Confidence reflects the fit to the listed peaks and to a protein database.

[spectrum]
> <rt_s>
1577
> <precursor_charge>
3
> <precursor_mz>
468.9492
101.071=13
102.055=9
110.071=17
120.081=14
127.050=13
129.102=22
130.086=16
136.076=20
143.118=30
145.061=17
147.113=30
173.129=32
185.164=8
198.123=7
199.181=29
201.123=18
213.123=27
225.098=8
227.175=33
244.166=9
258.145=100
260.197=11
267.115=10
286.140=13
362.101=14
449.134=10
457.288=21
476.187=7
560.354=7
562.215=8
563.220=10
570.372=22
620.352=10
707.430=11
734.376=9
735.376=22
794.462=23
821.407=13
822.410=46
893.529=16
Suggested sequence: (cam)-DIILVSHLGRPK - tentative, 60%; alternatively D(cam)IILVSHLGRPK - speculative, 15%
The peaks do not settle the modification site.
Peaks accounted for, assuming the first:
  147.113 y1
  244.166 y2
  457.288 y4
  570.372 y5
  707.430 y6
  794.462 y7
  893.529 y8
  560.354 y10++
  286.140 b2
  129.102 y1-H2O
  130.086 y1-NH3
  145.061 a1
  258.145 a2
  199.181 II-CO internal
  225.098 SH internal
  227.175 II internal
  110.071 imm. H

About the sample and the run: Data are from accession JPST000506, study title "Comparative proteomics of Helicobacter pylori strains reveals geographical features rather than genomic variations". Recorded for this sample: organism: Helicobacter pylori. Proteolytic enzyme: trypsin.